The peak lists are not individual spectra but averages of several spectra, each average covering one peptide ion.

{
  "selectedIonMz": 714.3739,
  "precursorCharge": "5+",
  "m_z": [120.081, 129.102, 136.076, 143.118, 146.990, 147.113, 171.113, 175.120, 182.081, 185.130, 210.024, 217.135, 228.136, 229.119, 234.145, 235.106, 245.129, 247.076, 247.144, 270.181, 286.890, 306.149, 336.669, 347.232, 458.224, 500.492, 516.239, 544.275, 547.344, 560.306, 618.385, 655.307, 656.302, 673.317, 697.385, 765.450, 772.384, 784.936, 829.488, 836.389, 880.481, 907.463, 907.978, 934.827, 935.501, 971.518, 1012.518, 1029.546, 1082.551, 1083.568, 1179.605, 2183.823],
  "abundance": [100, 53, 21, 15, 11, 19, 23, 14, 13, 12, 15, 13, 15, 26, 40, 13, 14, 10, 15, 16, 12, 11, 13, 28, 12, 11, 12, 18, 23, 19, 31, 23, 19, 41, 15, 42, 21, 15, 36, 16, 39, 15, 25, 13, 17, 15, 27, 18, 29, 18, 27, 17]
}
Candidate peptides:
  KVDDNTVQFVLTRPEAPFLADLAM(+15.99)DFASILSK [90%]
Monoisotopic mass: 3566.8331 Da
Matched intensity: 56%
Order not shown by the fragments: K1-D4, N5-T6, Q8-F18, L19-M24, S28-I29
Fragment matches: imm F = 120.081; y1-H2O = 129.102; y1 = 147.113; int. LA = 185.130; int. PF-CO = 217.135; int. VQ = 228.136; int. DL = 229.119; y2 = 234.145; int. PF = 245.129; int. FV = 247.144; int. FAS = 306.149; y3 = 347.232; b4 = 458.224; int. PFLAD = 544.275; y5 = 547.344; y6 = 618.385; b6-H2O = 655.307; b6-H2O 13C = 656.302; b6 = 673.317; y7 = 765.450; b7 = 772.384; y8 = 880.481; b18²⁺ = 1029.546

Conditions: Origin (species): Escherichia coli. The fragments were produced by HCD.